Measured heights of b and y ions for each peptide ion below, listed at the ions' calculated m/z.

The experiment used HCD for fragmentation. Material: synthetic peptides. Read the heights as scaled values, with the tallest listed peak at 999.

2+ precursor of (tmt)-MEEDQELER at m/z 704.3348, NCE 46
175.119	999	y(1)
304.162	110	y(2)
361.211	330	b(1)
417.246	240	y(3)
490.253	370	b(2)
546.288	50	y(4)
619.296	280	b(3)
674.347	340	y(5)
734.323	829	b(4)
789.374	80	y(6)
862.381	250	b(5)
918.416	40	y(7)
991.424	120	b(6)
1047.459	30	y(8)

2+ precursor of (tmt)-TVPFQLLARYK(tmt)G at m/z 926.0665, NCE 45
331.218	999	b(1)
430.286	310	b(2)
433.297	130	y(2)
596.361	160	y(3)
674.407	50	b(4)
752.462	40	y(4)
802.466	60	b(5)
915.550	40	b(6)
936.583	30	y(6)
1049.667	50	y(7)
1324.794	30	y(9)
1421.847	110	y(10)

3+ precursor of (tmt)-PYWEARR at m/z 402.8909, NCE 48
166.114	20	y(2)++
175.119	999	y(1)
201.632	230	y(3)++
327.223	60	b(1)
331.220	70	y(2)
402.257	40	y(3)
440.725	10	y(6)++
490.286	200	b(2)
531.300	20	y(4)
676.366	20	b(3)
717.379	10	y(5)

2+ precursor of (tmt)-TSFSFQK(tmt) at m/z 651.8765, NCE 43
331.218	400	b(1)
376.276	999	y(1)
418.250	410	b(2)
504.334	280	y(2)
565.318	270	b(3)
651.403	130	y(3)
652.350	519	b(4)
738.435	170	y(4)
799.419	80	b(5)
885.503	30	y(5)
927.477	70	b(6)
972.535	90	y(6)

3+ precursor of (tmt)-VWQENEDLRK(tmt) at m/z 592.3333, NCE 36
266.692	20	y(2)++
323.234	999	y(3)++
329.239	150	b(1)
376.276	140	y(1)
380.748	60	y(4)++
502.290	80	y(6)++
515.318	90	b(2)
566.812	20	y(7)++
630.841	30	y(8)++
643.377	90	b(3)
645.461	40	y(3)
700.362	20	b(9)++
723.881	240	y(9)++
772.419	90	b(4)
886.462	30	b(5)
1003.573	10	y(6)
1015.505	40	b(6)
1130.532	330	b(7)
1243.616	10	b(8)
1260.675	20	y(8)
1446.754	10	y(9)

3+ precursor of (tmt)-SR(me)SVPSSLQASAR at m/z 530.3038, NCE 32
175.119	639	y(1)
244.163	180	b(2)++
246.156	70	y(2)
266.646	70	y(5)++
287.679	320	b(3)++
333.188	180	y(3)
337.213	310	b(4)++
385.740	60	b(5)++
404.225	519	y(4)
429.256	200	b(6)++
458.746	999	y(9)++
472.772	460	b(7)++
508.280	320	y(10)++
529.314	609	b(8)++
532.284	819	y(5)
593.343	919	b(9)++
628.862	549	b(10)++
645.368	240	y(6)
672.378	549	b(11)++
707.896	170	b(12)++
732.400	300	y(7)
819.432	280	y(8)
916.485	500	y(9)
944.536	50	b(7)
1015.553	90	y(10)
1102.585	50	y(11)

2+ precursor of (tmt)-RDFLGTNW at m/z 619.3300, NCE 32
205.097	360	y(1)
319.140	240	y(2)
381.229	110	b(4)++
386.271	70	b(1)
409.740	130	b(5)++
420.188	30	y(3)
460.264	240	b(6)++
477.209	20	y(4)
501.298	380	b(2)
517.285	999	b(7)++
590.293	30	y(5)
648.367	90	b(3)
737.362	40	y(6)
761.451	110	b(4)
818.472	170	b(5)
919.520	170	b(6)
1033.563	310	b(7)

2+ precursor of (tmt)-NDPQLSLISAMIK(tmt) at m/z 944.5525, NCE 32
344.213	80	b(1)
376.276	300	y(1)
459.240	999	b(2)
489.360	110	y(2)
556.293	20	b(3)
620.400	90	y(3)
684.351	70	b(4)
691.437	70	y(4)
715.436	20	y(11)++
778.469	200	y(5)
797.435	80	b(5)
884.468	90	b(6)
891.553	110	y(6)
997.552	90	b(7)
1004.638	70	y(7)
1091.670	120	y(8)
1110.636	100	b(8)
1197.668	40	b(9)
1204.754	60	y(9)
1268.705	40	b(10)
1332.812	20	y(10)
1399.745	70	b(11)
1429.865	539	y(11)
1512.829	60	b(12)
1544.892	40	y(12)

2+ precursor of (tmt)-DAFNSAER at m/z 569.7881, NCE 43
175.119	999	y(1)
304.162	50	y(2)
345.197	440	b(1)
416.234	350	b(2)
462.231	70	y(4)
563.303	320	b(3)
576.274	60	y(5)
677.346	260	b(4)
723.342	60	y(6)
764.378	200	b(5)
794.379	420	y(7)
835.415	70	b(6)
964.457	70	b(7)

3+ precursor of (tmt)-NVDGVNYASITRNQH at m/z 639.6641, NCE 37
156.077	410	y(1)
284.135	10	y(2)
328.167	20	y(5)++
344.213	150	b(1)
384.709	20	y(6)++
398.178	30	y(3)
428.225	70	y(7)++
443.282	180	b(2)
463.744	40	y(8)++
545.275	30	y(9)++
554.279	50	y(4)
558.308	410	b(3)
602.297	10	y(10)++
615.330	999	b(4)
655.327	250	y(5)
714.398	519	b(5)
760.407	40	b(12)++
768.411	140	y(6)
817.428	70	b(13)++
828.441	879	b(6)
855.443	629	y(7)
881.458	60	b(14)++
926.480	370	y(8)
991.505	70	b(7)
1062.542	30	b(8)
1089.544	90	y(9)
1149.574	20	b(9)
1203.587	40	y(10)

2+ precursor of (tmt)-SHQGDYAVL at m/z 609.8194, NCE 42
132.102	10	y(1)
231.170	20	y(2)
317.202	50	b(1)
320.174	120	b(4)++
377.688	999	b(5)++
454.261	220	b(2)
459.219	80	b(6)++
494.738	30	b(7)++
582.320	40	b(3)
639.341	10	b(4)
754.368	190	b(5)
917.431	40	b(6)
988.469	20	b(7)

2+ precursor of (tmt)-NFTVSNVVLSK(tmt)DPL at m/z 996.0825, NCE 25
491.282	40	b(2)
592.329	20	b(3)
691.398	50	b(4)
701.440	20	y(4)
778.430	20	b(5)
788.472	40	y(5)
824.480	90	y(13)++
882.009	999	b(12)++
892.473	20	b(6)
901.556	40	y(6)
930.535	20	b(13)++
991.541	40	b(7)
1000.624	40	y(7)
1090.609	40	b(8)
1203.693	40	b(9)
1213.735	10	y(9)
1290.725	10	b(10)
1300.767	50	y(10)
1399.836	10	y(11)
1500.883	10	y(12)

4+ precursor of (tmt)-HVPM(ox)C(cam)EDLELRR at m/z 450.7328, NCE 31
175.119	120	y(1)
184.118	70	b(1)++
222.656	260	y(3)++
233.652	40	b(2)++
282.179	60	b(3)++
343.719	450	y(5)++
355.696	40	b(4)++
367.229	999	b(1)
401.233	80	y(6)++
444.304	30	y(3)
445.545	589	y(10)+++
465.754	80	y(7)++
466.298	639	b(2)
478.567	10	y(11)+++
545.769	430	y(8)++
557.747	80	b(7)++
619.287	190	y(9)++
667.813	200	y(10)++
686.431	40	y(5)
710.386	20	b(4)
801.458	10	y(6)